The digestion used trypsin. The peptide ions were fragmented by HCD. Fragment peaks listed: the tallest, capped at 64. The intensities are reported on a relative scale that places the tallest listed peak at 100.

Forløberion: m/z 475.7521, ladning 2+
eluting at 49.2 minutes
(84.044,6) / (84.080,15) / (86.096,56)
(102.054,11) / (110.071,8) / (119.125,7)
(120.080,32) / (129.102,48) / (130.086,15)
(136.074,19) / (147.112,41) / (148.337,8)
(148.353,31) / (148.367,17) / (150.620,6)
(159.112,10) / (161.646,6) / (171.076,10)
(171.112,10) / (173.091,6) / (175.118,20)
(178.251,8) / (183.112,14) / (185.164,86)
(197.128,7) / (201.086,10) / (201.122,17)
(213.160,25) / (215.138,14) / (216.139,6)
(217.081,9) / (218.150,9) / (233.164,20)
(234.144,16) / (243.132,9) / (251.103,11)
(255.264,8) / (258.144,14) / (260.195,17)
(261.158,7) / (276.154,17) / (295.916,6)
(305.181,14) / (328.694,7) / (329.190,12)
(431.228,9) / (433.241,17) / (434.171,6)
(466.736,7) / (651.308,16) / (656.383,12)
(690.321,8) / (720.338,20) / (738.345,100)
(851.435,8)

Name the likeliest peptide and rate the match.
VISSMGASAK, very strong, 99%

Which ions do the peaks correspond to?
147.11: y1, 218.15: y2, 305.18: y3, 433.24: y5, 651.31: y7, 738.35: y8, 851.44: y9, 213.16: b2, 129.10: y1-18, 130.09: y1-17, 201.12: y2-17, 720.34: y8-18, 185.16: a2, 84.08: imm(K-17), 86.10: imm(L/I)

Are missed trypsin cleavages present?
None were missed.